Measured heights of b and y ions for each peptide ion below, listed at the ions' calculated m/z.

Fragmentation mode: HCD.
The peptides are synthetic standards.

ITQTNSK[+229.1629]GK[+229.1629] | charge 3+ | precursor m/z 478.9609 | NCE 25
215.139	213	b2+
343.198	32	b3+
376.276	96	y1+
395.781	213	y3++
433.297	308	y2+
439.297	330	y4++
496.319	531	y5++
546.843	999	y6++
610.872	893	y7++
661.396	436	y8++

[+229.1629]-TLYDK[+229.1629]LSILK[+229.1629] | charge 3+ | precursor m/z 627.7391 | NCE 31
331.218	110	b1+
376.276	130	y1+
444.302	60	b2+
489.360	140	y2+
540.329	130	b5++
580.413	999	y6++
596.871	240	b6++
602.444	80	y3+
607.365	30	b3+
637.926	50	y7++
640.387	140	b7++
689.476	140	y4+
696.929	130	b8++
719.458	100	y8++
722.392	360	b4+
753.471	90	b9++
776.000	110	y9++
802.560	40	y5+

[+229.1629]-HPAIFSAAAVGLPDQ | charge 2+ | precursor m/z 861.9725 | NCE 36
147.076	340	y1+
262.103	430	y2+
359.156	999	y3+
367.229	480	b1+
464.282	30	b2+
472.240	40	y4+
477.274	300	b7++
512.792	529	b8++
535.319	220	b3+
548.311	130	b9++
626.356	10	b11++
648.403	240	b4+
795.471	130	b5+
882.503	60	b6+
953.541	120	b7+
1024.578	170	b8+
1095.615	160	b9+
1194.683	60	b10+
1251.705	110	b11+
1364.789	40	b12+

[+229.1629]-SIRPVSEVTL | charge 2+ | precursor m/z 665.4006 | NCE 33
132.102	70	y1+
233.150	529	y2+
317.202	60	b1+
332.218	30	y3+
391.758	40	b5++
430.286	30	b2+
435.274	40	b6++
499.795	789	b7++
549.329	659	b8++
599.853	999	b9++
744.414	40	y7+
782.509	20	b5+
900.515	30	y8+
998.583	140	b7+
1013.599	30	y9+
1097.652	160	b8+
1198.699	30	b9+

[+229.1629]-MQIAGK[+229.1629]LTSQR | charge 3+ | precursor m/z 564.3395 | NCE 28
175.119	999	y1+
303.178	81	y2+
361.211	459	b1+
390.210	54	y3+
481.303	54	y6++
489.269	297	b2+
491.257	108	y4+
509.814	297	y7++
544.339	675	b6++
545.333	621	y8++
600.881	513	b7++
601.875	351	y9++
604.341	81	y5+
651.404	540	b8++
665.904	513	y10++
673.390	108	b4+
694.920	243	b9++
758.950	756	b10++

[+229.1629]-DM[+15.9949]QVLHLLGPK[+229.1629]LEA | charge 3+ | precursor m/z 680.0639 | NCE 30
345.197	20	b1+
393.750	20	y5++
422.260	30	y6++
478.803	20	y7++
485.255	999	b6++
535.345	20	y8++
541.797	529	b7++
598.339	220	b8++
603.874	90	y9++
620.291	30	b3+
626.850	130	b9++
660.416	10	y10++
719.360	70	b4+
786.492	140	y5+
832.444	150	b5+
843.514	310	y6+
956.598	180	y7+
969.503	20	b6+
1069.682	70	y8+
1206.741	20	y9+

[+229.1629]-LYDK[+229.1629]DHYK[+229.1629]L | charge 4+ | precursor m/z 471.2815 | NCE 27
132.102	40	y1+
326.715	40	y3++
343.254	10	b1+
395.245	230	y4++
410.901	589	b6+++
421.260	290	y6+++
452.758	30	y5++
465.255	300	b7+++
489.360	669	y2+
489.805	80	b4++
547.318	999	b5++
584.341	20	b8+++
615.848	579	b6++
621.345	150	b3+
652.423	360	y3+

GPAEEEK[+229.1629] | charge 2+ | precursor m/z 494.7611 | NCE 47
155.081	999	b2+
226.119	240	b3+
376.276	450	y1+
505.318	290	y2+
634.361	220	y3+
763.404	120	y4+
834.441	120	y5+

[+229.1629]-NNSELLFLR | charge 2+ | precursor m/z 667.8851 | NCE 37
175.119	589	y1+
288.203	60	y2+
344.213	160	b1+
435.271	70	y3+
458.256	100	b2+
545.288	110	b3+
548.355	70	y4+
661.440	290	y5+
674.331	819	b4+
787.415	999	b5+
790.482	70	y6+
877.514	140	y7+
900.499	879	b6+
991.557	180	y8+
1047.567	350	b7+

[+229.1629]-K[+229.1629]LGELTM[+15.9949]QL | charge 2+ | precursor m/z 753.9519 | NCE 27
260.160	100	y2+
407.196	120	y3+
443.792	100	b4++
500.334	100	b5++
508.244	60	y4+
550.858	230	b6++
587.428	90	b1+
621.328	20	y5+
624.375	440	b7++
688.405	999	b8++
700.512	50	b2+
807.392	10	y7+
886.576	90	b4+
920.476	30	y8+
999.660	120	b5+
1100.708	120	b6+
1247.743	60	b7+

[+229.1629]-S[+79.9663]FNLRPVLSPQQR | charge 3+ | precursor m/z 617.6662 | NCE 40
175.119	719	y1+
264.648	50	y4++
303.178	90	y2+
397.169	120	b1+
462.767	60	y8++
464.236	170	b5++
528.289	310	y4+
540.817	70	y9++
562.297	90	b7++
597.359	140	y10++
615.321	330	y5+
618.839	80	b8++
654.381	120	y11++
658.280	170	b3+
662.355	110	b9++
727.915	120	y12++
728.405	480	y6+
771.364	60	b4+
827.473	110	y7+
924.526	999	y8+

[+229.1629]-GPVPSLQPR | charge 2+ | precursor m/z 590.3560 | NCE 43
175.119	380	y1+
272.172	509	y2+
287.192	529	b1+
349.203	20	y6++
384.244	140	b2+
400.230	80	y3+
483.313	999	b3+
513.314	80	y4+
580.366	20	b4+
600.346	50	y5+
667.398	589	b5+
697.399	390	y6+
780.482	190	b6+
796.468	30	y7+
893.520	200	y8+
908.540	90	b7+

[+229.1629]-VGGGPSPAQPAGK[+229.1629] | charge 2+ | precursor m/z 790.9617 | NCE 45
329.239	440	b1+
376.276	210	y1+
386.260	290	b2+
433.297	410	y2+
443.282	380	b3+
500.303	539	b4+
504.334	170	y3+
597.356	70	b5+
601.387	999	y4+
684.388	410	b6+
729.446	40	y5+
781.441	20	b7+
800.483	30	y6+
852.478	170	b8+
897.536	100	y7+
980.536	110	b9+
984.568	10	y8+
1252.685	10	y12+

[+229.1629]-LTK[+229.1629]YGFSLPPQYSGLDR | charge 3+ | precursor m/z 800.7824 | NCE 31
175.119	290	y1+
343.254	64	b1+
401.284	32	b3++
468.233	97	y8++
482.815	97	b4++
511.326	97	b5++
516.759	580	y9++
584.860	193	b6++
628.376	548	b7++
684.918	999	b8++
710.347	64	y6+
733.445	64	b9++
838.405	32	y7+
846.000	64	b11++
935.458	258	y8+
1029.547	97	y16++
1032.511	838	y9+
1113.614	129	b16++
1145.595	64	y10+
1232.627	97	y11+
1255.745	64	b7+
1368.829	193	b8+